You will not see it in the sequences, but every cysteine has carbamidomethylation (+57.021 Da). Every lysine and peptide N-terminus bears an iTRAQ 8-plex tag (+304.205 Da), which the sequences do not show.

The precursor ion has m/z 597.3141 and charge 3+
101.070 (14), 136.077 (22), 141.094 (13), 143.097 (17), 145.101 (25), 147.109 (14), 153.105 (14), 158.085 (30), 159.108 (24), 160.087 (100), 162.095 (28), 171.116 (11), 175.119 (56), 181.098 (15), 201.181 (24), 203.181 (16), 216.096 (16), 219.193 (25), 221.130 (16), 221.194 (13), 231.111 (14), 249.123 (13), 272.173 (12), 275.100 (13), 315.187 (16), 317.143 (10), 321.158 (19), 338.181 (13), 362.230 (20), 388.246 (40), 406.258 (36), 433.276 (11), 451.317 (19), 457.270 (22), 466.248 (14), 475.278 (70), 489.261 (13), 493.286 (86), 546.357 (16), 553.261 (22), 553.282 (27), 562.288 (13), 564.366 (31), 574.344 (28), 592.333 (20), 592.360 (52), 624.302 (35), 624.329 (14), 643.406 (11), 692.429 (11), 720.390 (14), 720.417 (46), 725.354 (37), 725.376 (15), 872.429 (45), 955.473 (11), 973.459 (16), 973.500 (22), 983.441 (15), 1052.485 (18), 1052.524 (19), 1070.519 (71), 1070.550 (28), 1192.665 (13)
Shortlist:
1. TSVQPTFTASQYR (prob. 99%)
Elemental formula: C72[13C]7H124N21[15N]O25
Precursor mass error: -6.1 ppm
Cleavages seen: 12 of 12
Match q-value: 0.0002
Annotation:
101.070 14 imm. Q
136.077 22 imm. Y
141.094 13 unknown
143.097 17 unknown
145.101 25 unknown
147.109 14 unknown
153.105 14 unknown
158.085 30 unknown
159.108 24 unknown
160.087 100 unknown
162.095 28 unknown
171.116 11 unknown
175.119 56 y1
181.098 15 unknown
201.181 24 unknown
203.181 16 unknown
216.096 16 internal SQ
219.193 25 unknown
221.130 16 internal TF-CO
221.194 13 unknown
231.111 14 internal TF-H2O
249.123 13 internal TF
272.173 12 unknown
275.100 13 unknown
315.187 16 unknown
317.143 10 unknown
321.158 19 y2-NH3
338.181 13 y2
362.230 20 unknown
388.246 40 unknown
406.258 36 b1
433.276 11 unknown
451.317 19 unknown
457.270 22 unknown
466.248 14 y3
475.278 70 b2-H2O
489.261 13 unknown
493.286 86 b2
546.357 16 unknown
553.261 22 unknown
553.282 27 y4
562.288 13 unknown
564.366 31 a3
574.344 28 b3-H2O
592.333 20 unknown
592.360 52 b3
624.302 35 y5
624.329 14 unknown
643.406 11 unknown
692.429 11 unknown
720.390 14 unknown
720.417 46 b4
725.354 37 y6
725.376 15 unknown
872.429 45 y7
955.473 11 y8-H2O
973.459 16 y8
973.500 22 unknown
983.441 15 unknown
1052.485 18 unknown
1052.524 19 y9-H2O
1070.519 71 y9
1070.550 28 unknown
1192.665 13 unknown

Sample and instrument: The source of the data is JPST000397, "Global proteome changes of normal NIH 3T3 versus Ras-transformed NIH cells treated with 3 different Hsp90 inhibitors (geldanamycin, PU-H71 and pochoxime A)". Species of origin: Mus musculus. An isogenic pair of normal and Ras-transformed NIH-3T3 mouse fibroblasts was used to test how three chemically different Hsp90 inhibitors (geldanamycin, PU-H71, pochoxime A) change the proteome, and whether transformed cells are more sensitive. Cells were treated at IC25 doses or with DMSO for 24 h, and the eight conditions were multiplexed with iTRAQ 8-plex in three biological experiments, each fractionated before LC-MS/MS. Sample conditions: material: cultured fibroblast cells; time: 24 h treatment; medium: DMEM with 10% fetal bovine serum; mixed in run: normal NIH-3T3 and Ras-transformed NIH-3T3 cells treated with vehicle (DMSO), geldanamycin, PU-H71 or pochoxime A. Protein cleavage by trypsin. The data come from TripleTOF 5600.